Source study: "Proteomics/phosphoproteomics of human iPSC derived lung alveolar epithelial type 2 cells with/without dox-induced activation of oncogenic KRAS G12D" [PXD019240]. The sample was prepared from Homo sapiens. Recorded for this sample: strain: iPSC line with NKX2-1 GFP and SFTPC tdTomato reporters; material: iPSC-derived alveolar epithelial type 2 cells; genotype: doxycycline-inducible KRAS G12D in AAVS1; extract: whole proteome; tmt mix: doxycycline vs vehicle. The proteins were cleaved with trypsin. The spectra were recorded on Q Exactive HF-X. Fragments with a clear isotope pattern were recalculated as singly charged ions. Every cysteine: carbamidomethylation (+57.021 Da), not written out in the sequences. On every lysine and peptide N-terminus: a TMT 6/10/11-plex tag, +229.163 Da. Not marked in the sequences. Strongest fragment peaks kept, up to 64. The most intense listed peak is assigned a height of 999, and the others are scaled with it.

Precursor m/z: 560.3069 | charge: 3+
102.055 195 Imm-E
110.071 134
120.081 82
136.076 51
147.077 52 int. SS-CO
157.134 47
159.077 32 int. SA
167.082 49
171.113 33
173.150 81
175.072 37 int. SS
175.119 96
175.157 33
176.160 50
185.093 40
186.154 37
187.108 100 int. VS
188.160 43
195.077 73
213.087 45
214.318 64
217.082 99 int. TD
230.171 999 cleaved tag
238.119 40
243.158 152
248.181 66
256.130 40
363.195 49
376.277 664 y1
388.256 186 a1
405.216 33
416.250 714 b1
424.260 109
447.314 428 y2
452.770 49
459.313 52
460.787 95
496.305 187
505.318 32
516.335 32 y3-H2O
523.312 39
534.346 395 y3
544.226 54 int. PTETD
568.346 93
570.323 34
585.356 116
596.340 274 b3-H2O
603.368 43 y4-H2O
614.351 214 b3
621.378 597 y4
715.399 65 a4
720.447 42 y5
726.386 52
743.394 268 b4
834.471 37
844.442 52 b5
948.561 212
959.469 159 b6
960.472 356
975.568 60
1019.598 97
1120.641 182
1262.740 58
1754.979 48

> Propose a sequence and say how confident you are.
WPTETDVSSAK
Estimated confidence: secure
Other possibilities: none found

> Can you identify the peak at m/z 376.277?
The peak at m/z 376.277 belongs to y1, i.e. the last residue (K), charge 1+.

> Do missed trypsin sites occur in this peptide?
The peptide contains none.

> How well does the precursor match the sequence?
m/z calculated: 560.3066. Resulting error: +0.6 ppm.

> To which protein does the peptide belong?
Microtubule-associated protein 4 (MAP4, P27816), residues 322 to 332.